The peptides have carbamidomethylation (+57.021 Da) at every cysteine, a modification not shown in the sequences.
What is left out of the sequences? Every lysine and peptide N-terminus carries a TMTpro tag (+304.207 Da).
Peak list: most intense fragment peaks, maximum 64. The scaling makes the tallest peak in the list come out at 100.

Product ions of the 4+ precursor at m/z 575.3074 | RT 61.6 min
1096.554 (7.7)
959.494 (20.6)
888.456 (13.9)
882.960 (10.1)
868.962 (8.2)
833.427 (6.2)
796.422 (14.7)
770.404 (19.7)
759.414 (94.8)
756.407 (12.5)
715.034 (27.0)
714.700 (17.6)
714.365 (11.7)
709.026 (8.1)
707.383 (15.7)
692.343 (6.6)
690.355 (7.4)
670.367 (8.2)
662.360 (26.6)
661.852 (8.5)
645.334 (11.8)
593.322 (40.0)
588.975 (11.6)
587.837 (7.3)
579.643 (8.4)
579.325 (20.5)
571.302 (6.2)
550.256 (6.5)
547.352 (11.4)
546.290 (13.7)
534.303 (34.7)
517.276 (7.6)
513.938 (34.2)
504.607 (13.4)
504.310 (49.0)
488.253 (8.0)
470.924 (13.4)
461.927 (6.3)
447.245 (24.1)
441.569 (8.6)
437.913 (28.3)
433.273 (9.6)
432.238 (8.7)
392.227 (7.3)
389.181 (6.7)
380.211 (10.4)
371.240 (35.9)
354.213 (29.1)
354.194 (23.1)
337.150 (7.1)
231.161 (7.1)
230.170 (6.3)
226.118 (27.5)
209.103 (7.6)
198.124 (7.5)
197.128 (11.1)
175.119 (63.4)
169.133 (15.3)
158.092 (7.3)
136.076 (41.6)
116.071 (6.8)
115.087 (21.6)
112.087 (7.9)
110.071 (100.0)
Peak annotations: y1 +R at 175.119 | y3 +PV at 371.240 | y4 +Y at 534.303 | y5 +Q at 662.360 | y6 +P at 759.414 | y6++ at 380.211 | y7 +E at 888.456 | y8 +A at 959.494 | y9 +H at 1096.554 | y13++ at 796.422 | b1++ +R at 231.161 | b3 +MD at 707.383 | b3++ at 354.194 | b8++ at 670.367 | b8+++ at 447.245 | b9+++ +A at 470.924 | b10++ +E at 770.404 | b10+++ at 513.938 | b11+++ +P at 546.290 | b12++ +Q at 882.960 | b12+++ at 588.975 | y1-NH3 at 158.092 | y3-NH3 at 354.213 | y4-NH3 at 517.276 | y5-NH3 at 645.334 | b3-NH3 at 690.355 | b5-NH3++ at 488.253 | b7-NH3++ at 593.322 | b8-NH3++ at 661.852 | internal-PV-CO at 169.133 | internal-PV at 197.128 | internal-PQ-CO at 198.124 | internal-HA at 209.103 | internal-PQ at 226.118 | internal-PQY at 389.181 | immonium H at 110.071 | immonium R-NH3 at 112.087 | immonium Y at 136.076
Best candidate: RMDERPIHAEPQYPVR - 99%
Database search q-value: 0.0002
Organism: Homo sapiens
Observed mass: 2297.200 Da
Order taken from the database: M2-D3, E4-I7, P14-V15

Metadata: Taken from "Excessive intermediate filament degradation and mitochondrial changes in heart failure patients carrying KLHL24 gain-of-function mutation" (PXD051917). Organism(s): Homo sapiens. The protease used was trypsin. The measurements used Orbitrap Exploris 480 as the mass spectrometer and HCD for fragmentation.